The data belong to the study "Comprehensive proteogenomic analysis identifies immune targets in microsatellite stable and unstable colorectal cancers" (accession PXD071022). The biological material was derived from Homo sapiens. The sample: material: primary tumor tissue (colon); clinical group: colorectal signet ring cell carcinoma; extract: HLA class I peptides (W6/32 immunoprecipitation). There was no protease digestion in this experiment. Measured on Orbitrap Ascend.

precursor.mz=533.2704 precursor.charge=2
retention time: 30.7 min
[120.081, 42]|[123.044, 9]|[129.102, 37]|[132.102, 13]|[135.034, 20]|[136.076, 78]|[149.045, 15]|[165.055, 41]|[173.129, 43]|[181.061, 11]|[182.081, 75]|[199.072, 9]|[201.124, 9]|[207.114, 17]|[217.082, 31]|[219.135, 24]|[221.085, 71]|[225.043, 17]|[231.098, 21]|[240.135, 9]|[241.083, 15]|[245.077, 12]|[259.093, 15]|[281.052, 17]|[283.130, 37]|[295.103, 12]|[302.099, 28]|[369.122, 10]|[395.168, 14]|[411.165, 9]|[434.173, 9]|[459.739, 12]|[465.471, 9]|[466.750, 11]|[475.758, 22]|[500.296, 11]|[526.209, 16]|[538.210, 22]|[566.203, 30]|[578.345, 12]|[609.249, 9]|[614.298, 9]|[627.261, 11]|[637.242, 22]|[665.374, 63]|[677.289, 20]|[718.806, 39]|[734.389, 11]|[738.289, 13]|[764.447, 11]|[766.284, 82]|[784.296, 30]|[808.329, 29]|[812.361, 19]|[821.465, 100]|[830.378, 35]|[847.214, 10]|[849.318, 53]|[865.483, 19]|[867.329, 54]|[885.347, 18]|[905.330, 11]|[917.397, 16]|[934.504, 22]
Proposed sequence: DEGVSQRKF [high, 99%]
Modified residues: none
Chemical formula: C45H72N14O16
Calculated monoisotopic mass: 1064.5251 Da
Mass error: +1.1 ppm
Matched intensity: 21%
Cleavages seen: 5 of 8
Order not shown by the fragments: Q6-F9
Annotation: immonium F = 120.08, a(2) = 217.08, b(2) = 245.08, b(3) = 302.10, y(8)-H2O++ = 466.75, y(8)++ = 475.76, SQRK internal = 500.30, y(4) = 578.35, y(5) = 665.37, y(6) = 764.45, y(7) = 821.47
Further peaks fit a co-eluting peptide: EEMGHAETY, 2+, precursor 533.71. Ions: y(1) = 182.08, b(2) = 259.09, y(2) = 283.13, y(6) = 677.29, b(7) = 784.30, y(7) = 808.33, b(8) = 885.35